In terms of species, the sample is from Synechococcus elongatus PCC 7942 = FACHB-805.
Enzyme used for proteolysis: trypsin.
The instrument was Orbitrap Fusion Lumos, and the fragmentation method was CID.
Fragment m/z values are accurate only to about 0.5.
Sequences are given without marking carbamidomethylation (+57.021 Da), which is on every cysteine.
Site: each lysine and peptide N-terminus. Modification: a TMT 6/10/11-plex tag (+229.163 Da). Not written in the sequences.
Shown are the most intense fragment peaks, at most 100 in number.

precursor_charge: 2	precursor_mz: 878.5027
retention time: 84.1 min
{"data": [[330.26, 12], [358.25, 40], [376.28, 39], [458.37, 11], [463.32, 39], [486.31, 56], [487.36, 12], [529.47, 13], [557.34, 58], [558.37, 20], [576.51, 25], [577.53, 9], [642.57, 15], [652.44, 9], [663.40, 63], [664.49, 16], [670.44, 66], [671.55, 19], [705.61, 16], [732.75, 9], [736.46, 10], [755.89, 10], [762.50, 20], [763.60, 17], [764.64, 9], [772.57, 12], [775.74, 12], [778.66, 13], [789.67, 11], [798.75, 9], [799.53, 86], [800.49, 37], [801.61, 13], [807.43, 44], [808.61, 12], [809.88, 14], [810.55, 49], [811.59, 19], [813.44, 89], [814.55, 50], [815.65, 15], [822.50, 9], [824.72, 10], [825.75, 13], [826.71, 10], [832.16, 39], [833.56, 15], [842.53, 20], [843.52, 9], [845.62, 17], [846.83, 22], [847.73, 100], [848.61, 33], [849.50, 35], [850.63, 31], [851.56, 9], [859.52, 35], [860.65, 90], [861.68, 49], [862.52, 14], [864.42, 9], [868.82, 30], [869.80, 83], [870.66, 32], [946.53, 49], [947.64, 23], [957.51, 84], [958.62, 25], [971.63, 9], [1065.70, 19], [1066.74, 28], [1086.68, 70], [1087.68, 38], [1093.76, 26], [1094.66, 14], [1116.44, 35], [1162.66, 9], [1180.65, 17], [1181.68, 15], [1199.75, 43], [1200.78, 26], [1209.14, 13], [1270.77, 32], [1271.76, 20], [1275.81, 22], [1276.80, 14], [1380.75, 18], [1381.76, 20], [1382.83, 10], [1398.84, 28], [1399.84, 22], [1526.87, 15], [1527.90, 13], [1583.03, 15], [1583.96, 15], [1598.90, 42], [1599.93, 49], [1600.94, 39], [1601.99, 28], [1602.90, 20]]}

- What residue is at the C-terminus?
  Lysine (K).

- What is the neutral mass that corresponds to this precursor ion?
  Taking the proton mass 1.00728 off the m/z and then multiplying by 2 gives 1754.991 Da.

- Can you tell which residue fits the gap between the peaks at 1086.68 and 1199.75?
  The gap is 113.07, which matches leucine or isoleucine (L/I), residue mass 113.08.

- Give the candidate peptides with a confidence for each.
  QQAIEFFSLSK
Certainty: 99%

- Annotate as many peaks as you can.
  a1 330.26
b1 358.25
y1 376.28
a2 458.37
y2 463.32
b2 486.31
b2 iso1 487.36
b3 557.34
y3 576.51
y3 iso1 577.53
b4-H2O 652.44
y4 663.40
y4 iso1 664.49
b4 670.44
b4 iso1 671.55
b5 799.53
b5 iso1 800.49
y5 810.55
y5 iso1 811.59
prec-H2O^2+ 869.80
b6 946.53
b6 iso1 947.64
y6 957.51
y6 iso1 958.62
y7 1086.68
y7 iso1 1087.68
b8-H2O 1162.66
b8 1180.65
y8 1199.75
y8 iso1 1200.78
y9 1270.77
y9 iso1 1271.76
b10 1380.75
y10-NH3 1381.76
y10-NH3 iso1 1382.83
y10 1398.84
y10 iso1 1399.84

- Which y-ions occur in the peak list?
  y1, y2, y3, y4, y5, y6, y7, y8, y9 and y10.

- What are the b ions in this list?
  b1, b2, b3, b4, b5, b6, b8 and b10.

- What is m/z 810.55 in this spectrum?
  m/z 810.55 is assigned as y5, that is, the last 5 residues (FSLSK), charge 1+.

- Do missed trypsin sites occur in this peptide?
  Zero missed sites.